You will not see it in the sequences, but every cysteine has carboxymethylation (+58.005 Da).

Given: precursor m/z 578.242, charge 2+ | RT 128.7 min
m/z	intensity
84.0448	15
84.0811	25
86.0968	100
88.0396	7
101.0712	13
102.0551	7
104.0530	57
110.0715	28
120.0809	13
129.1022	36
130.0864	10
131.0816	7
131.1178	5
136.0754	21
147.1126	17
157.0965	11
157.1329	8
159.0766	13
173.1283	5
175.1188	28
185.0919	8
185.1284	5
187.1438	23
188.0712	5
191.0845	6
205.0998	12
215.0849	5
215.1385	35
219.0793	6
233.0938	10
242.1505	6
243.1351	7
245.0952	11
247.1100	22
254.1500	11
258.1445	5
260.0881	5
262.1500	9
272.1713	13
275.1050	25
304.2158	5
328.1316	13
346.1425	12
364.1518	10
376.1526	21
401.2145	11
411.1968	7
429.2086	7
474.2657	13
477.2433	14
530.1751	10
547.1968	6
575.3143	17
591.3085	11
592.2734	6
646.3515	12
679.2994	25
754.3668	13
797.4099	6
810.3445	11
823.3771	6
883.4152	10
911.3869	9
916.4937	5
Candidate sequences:
1. [Acetyl]-AMTMSDSGASR (prob. 0.99)
PTMs: acetylation on the N-terminus
Chemical formula: C43H74N14O19S2
Calculated mass: 1154.4696 Da
Explained intensity: 22%
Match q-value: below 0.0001
Protein match: Exocyst complex component 8 (EXOC8, U3AW65)
Position in protein: 2-12
Organism: Callithrix jacchus
Ions assigned:
ion	m/z
y1 +R	175.12
y2 +S	262.15
y5 +SGA	477.24
y6 +D	592.27
y7 +S	679.30
y8 +M	810.34
y9 +T	911.39
b2 +[Acetyl]-AM	245.10
b3 +T	346.14
b3-H2O	328.13
internal DSG	260.09
immonium D	88.04
immonium M	104.05

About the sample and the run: Organisms in this study: Callithrix jacchus and Mus musculus. The sample: health: normal; time: adult; extract: postsynaptic density fraction. The enzyme used for digestion was trypsin. MS instrument: Q Exactive HF-X | fragmentation: HCD.